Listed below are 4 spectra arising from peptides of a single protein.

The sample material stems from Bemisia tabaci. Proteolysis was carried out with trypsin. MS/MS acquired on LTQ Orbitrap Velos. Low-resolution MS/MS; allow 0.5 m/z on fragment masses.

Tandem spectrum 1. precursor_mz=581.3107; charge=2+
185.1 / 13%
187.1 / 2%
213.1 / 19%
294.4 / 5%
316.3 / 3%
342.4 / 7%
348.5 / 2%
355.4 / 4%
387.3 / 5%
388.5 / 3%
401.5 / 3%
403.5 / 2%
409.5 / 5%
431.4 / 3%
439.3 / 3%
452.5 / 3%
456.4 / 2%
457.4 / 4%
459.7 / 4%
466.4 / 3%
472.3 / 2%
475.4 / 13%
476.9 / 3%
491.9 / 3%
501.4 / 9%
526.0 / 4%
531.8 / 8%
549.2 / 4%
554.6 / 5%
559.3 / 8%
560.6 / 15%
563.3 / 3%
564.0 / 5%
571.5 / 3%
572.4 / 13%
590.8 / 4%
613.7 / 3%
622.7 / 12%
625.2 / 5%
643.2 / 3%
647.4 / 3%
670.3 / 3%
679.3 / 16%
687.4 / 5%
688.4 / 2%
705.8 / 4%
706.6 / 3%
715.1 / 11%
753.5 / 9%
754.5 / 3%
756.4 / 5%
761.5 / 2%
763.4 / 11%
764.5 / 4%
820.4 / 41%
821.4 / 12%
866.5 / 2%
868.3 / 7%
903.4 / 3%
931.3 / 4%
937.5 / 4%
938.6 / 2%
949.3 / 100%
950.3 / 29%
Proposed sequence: VIEGGEPSVFK (confidence 99%)
Labelled peaks: [(763.4, "y7"), (820.4, "y8"), (949.3, "y9"), (475.4, "y9++"), (531.8, "y10++"), (213.1, "b2"), (868.3, "b9"), (559.3, "y5-H2O"), (931.3, "y9-H2O"), (185.1, "a2"), (572.4, "prec-H2O++"), (764.5, "y7 isotope"), (821.4, "y8 isotope"), (950.3, "y9 isotope")]

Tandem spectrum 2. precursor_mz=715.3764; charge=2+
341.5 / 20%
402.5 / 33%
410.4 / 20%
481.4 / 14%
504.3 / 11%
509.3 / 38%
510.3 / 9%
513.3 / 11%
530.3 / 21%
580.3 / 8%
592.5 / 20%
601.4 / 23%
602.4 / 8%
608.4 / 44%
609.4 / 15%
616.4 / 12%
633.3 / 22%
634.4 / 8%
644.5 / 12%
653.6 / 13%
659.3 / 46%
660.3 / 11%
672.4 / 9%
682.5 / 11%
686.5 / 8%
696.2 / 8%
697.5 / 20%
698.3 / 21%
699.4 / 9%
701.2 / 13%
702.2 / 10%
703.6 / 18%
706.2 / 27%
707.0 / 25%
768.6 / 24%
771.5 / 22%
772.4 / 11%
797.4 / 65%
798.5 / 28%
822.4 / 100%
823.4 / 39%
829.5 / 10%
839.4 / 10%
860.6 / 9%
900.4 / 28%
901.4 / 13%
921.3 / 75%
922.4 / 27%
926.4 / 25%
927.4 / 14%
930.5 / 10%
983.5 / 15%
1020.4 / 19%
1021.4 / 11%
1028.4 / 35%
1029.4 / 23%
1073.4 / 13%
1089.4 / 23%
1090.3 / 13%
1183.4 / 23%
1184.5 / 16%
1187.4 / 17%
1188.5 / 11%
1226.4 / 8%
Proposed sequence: IENFEPVPYPPK (confidence 90%)
Labelled peaks: [(601.4, "y5"), (797.4, "y7"), (1073.4, "y9"), (1187.4, "y10"), (659.3, "y11++"), (633.3, "b5"), (829.5, "b7"), (1089.4, "b9"), (616.4, "b5-NH3"), (504.3, "y4 or b4"), (926.4, "y8 or b8"), (706.2, "prec-H2O++"), (602.4, "y5 isotope"), (634.4, "b5 isotope"), (798.5, "y7 isotope"), (1090.3, "b9 isotope"), (1188.5, "y10 isotope")]

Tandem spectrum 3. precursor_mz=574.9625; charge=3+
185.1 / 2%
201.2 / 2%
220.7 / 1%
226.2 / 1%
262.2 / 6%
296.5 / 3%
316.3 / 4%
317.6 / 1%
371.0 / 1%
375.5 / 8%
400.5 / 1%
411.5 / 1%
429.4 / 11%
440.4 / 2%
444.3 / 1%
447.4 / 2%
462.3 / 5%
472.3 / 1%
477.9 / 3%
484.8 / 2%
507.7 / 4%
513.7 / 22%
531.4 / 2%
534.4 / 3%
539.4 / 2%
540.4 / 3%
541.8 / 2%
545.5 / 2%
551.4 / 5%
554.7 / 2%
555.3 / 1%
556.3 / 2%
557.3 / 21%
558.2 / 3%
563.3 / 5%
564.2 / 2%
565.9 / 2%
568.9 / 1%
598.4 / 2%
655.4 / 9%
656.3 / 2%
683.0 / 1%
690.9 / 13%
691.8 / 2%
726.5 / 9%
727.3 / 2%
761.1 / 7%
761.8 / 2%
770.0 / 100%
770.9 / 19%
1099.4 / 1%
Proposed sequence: AISAANQIRDQDHAGR (confidence 90%)
Labelled peaks: [(440.4, "y4"), (477.9, "y8++"), (534.4, "y9++"), (598.4, "y10++"), (655.4, "y11++"), (690.9, "y12++"), (726.5, "y13++"), (770.0, "y14++"), (513.7, "y14+++"), (551.4, "y15+++"), (761.1, "y14-H2O++")]

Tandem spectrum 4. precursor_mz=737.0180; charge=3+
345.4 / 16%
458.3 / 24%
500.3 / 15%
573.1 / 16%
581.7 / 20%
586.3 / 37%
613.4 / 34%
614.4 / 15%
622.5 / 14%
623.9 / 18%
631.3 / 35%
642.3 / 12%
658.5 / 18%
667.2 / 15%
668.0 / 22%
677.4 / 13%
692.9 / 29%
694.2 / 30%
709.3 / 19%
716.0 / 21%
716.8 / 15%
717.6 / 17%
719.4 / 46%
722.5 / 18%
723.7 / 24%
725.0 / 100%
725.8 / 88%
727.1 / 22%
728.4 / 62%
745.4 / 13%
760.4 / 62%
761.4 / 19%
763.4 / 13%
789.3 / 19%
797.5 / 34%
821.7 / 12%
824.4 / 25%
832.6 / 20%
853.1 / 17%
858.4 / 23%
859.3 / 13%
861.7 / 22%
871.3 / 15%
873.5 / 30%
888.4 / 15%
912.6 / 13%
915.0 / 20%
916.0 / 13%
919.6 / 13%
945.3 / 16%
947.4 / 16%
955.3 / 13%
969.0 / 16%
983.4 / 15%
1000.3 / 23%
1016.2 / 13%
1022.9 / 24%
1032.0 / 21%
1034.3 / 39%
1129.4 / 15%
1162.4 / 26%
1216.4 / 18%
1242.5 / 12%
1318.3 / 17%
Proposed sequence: ENEDKFLSGSNDIFLHSEK (confidence 99%)
Labelled peaks: [(500.3, "y4"), (613.4, "y5"), (760.4, "y6"), (873.5, "y7"), (623.9, "y11++"), (667.2, "y12++"), (723.7, "y13++"), (797.5, "y14++"), (861.7, "y15++"), (983.4, "y17++"), (694.2, "y18+++"), (763.4, "b6"), (725.0, "b13++"), (586.3, "y10-H2O++"), (745.4, "b6-H2O"), (858.4, "b7-H2O"), (614.4, "y5 isotope"), (761.4, "y6 isotope"), (859.3, "b7-H2O isotope")]

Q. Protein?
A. Gelsolin-like domain-containing protein (BEMITA_LOCUS9293, A0A9P0F3M5).

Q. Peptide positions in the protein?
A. IENFEPVPYPPK (58-69), AISAANQIRDQDHAGR (227-242), VIEGGEPSVFK (372-382), ENEDKFLSGSNDIFLHSEK (524-542).

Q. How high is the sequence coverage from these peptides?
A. Covered residues: 58/545 (11%).